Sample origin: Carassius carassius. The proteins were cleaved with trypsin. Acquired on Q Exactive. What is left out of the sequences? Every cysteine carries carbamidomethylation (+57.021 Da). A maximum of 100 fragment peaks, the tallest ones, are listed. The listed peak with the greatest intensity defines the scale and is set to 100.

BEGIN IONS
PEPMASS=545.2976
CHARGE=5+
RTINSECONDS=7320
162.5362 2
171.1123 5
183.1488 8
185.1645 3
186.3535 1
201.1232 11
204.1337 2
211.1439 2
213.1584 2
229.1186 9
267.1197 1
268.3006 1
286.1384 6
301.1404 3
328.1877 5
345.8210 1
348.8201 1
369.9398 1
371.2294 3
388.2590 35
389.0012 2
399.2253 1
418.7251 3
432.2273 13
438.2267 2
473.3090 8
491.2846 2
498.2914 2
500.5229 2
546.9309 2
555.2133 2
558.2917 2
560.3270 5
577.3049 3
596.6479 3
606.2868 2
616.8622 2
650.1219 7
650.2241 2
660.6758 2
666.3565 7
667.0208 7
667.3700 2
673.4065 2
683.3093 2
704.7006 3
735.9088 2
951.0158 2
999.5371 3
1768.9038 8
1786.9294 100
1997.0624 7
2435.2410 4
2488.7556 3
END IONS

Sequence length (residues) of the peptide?
26 residues.

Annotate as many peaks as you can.
| m/z | ion |
|---|---|
| 171.1123 | b2 |
| 183.1488 | int. PL-28 |
| 185.1645 | int. IV-28 |
| 201.1232 | int. LD-28 |
| 204.1337 | y2 |
| 211.1439 | int. PL |
| 213.1584 | int. IV |
| 229.1186 | int. LD |
| 286.1384 | b3 |
| 328.1877 | int. DIV |
| 371.2294 | a4 |
| 399.2253 | b4 |
| 432.2273 | y4 |
| 498.2914 | b5 |
| 560.3270 | y5 |
| 577.3049 | y16^3 |
| 616.8622 | y11^2 |
| 666.3565 | y19^3 |
| 673.4065 | y6 |
| 704.7006 | y20^3 |
| 735.9088 | y13^2 |
| 1768.9038 | y17-18 |
| 1786.9294 | y17 |
| 1997.0624 | y19 |

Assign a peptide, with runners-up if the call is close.
1. GLDIVLDPLGGSDTHKGFNLLKPMGK (confidence 99%)

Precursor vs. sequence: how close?
Theoretical m/z 545.2978; mass error -0.3 ppm.

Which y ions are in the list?
y2, y4, y5, y6, y11, y13, y16, y17, y19 and y20.

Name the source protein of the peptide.
Synaptic vesicle membrane protein VAT-1 homolog (LOC113044145, A0A6P6JIR9, Carassius auratus), residues 277 to 302.